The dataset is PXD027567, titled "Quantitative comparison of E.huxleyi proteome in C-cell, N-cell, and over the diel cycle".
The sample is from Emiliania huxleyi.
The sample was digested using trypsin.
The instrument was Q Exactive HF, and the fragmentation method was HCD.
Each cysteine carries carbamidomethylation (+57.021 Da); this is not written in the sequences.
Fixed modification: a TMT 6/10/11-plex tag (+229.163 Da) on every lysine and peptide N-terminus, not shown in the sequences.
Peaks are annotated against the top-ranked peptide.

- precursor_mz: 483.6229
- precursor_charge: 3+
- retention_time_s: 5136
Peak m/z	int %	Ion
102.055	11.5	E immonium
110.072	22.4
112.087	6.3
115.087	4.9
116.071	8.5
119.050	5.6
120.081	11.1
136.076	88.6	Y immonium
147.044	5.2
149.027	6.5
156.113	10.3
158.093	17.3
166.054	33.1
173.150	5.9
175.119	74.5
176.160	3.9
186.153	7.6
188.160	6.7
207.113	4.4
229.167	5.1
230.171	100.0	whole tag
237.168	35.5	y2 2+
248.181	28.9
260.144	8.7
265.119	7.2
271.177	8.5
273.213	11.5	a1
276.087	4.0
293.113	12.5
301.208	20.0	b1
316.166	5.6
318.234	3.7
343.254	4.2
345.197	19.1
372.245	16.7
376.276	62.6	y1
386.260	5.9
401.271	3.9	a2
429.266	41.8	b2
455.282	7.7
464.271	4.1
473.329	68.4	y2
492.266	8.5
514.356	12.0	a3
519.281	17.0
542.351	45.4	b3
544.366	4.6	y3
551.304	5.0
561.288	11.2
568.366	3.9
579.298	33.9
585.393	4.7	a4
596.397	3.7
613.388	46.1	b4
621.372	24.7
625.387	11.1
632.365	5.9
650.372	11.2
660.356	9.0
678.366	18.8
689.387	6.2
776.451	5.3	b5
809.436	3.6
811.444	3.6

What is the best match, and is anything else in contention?
AQLAYEAPK - near certain, 99%

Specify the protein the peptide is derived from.
Uncharacterized protein (EMIHUDRAFT_118976, R1DQ30), residues 19 to 27 (shared; other genes: 3).

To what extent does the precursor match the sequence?
Calculated m/z 483.6220 implies an error of +1.9 ppm.

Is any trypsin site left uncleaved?
No site was missed.

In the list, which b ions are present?
b1, b2, b3, b4 and b5.